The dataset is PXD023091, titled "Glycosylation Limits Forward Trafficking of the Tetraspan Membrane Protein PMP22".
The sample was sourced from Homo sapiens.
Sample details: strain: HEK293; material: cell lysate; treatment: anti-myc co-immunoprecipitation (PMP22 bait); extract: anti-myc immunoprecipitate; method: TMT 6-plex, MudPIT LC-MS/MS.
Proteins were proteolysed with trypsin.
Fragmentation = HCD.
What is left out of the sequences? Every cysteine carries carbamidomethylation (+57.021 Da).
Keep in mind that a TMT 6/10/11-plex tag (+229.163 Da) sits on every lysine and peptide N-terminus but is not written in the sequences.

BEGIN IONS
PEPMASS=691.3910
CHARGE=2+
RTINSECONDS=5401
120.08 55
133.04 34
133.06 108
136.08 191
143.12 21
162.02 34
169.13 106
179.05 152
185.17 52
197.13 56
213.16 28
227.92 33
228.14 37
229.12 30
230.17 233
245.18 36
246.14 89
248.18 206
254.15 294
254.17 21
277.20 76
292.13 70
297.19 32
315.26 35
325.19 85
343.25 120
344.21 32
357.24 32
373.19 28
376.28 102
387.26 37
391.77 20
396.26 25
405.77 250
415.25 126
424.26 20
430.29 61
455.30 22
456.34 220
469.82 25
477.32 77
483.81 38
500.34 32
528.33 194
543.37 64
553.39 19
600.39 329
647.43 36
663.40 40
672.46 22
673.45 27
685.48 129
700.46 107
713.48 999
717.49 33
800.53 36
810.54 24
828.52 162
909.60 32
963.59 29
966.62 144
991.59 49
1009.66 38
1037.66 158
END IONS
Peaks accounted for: 179.05: y1+ +C; 292.13: y2+ +L; 343.25: b1+ +I; 456.34: b2+ +L; 553.39: b3+ +P; 700.46: b4+ +F; 828.52: b5+ +Q; 991.59: b6+ +Y; 373.19: y3-H2O+; 315.26: a1+; 672.46: a4+; 800.53: a5+; 963.59: a6+; 120.08: imm(F); 133.04: imm(C(cam)); 136.08: imm(Y); 230.17: intact tag
Proposed peptide: ILPFQYVLC
Estimated confidence: firm, 99%
Modifications: only the fixed ones | Formula: C64[13C]4H105N12[15N]O15S | Monoisotopic mass: 1380.7678 Da | Share of listed intensity explained: 26% | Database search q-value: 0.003 | Source protein: Alpha-globin transcription factor CP2 (TFCP2, Q12800) | Observed mass: 1380.767 Da | Termini: one end was not made by the enzyme | Order not shown by the fragments: none